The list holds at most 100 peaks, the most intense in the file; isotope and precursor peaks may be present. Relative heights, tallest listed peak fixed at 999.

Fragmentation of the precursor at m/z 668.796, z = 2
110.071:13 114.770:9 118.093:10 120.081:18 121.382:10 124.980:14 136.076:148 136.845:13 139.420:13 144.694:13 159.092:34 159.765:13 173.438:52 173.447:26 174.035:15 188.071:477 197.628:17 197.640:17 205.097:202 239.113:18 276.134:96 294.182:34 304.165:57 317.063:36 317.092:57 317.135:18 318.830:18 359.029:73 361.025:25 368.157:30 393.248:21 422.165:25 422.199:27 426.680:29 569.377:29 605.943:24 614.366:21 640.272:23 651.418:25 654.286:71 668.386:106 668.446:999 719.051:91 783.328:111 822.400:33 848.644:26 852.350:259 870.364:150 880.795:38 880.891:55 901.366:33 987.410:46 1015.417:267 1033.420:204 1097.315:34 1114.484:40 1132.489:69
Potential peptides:
- TEHTGQESYVW	99%
Elemental formula: C59H81N15O21
Theoretical neutral mass: 1335.5731 Da
Measured neutral mass: 1335.577 Da
Stretches of unproven order: T1-H3, T4-Q6
Interpreted peaks: 110.071 is H immonium, 136.076 is Y immonium, 159.092 is W immonium, 205.097 is y(1), 239.113 is int(HT), 304.165 is y(2), 368.157 is b(3), 426.680 is b(8)-H2O^2+, 654.286 is b(6), 783.328 is b(7), 852.350 is b(8)-H2O, 870.364 is b(8), 1015.417 is b(9)-H2O, 1033.420 is b(9), 1114.484 is b(10)-H2O, 1132.489 is b(10)

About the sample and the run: The sample was taken from Homo sapiens. A protease was not used on the sample before the peptides were measured. What were the spectra measured on? Orbitrap Fusion.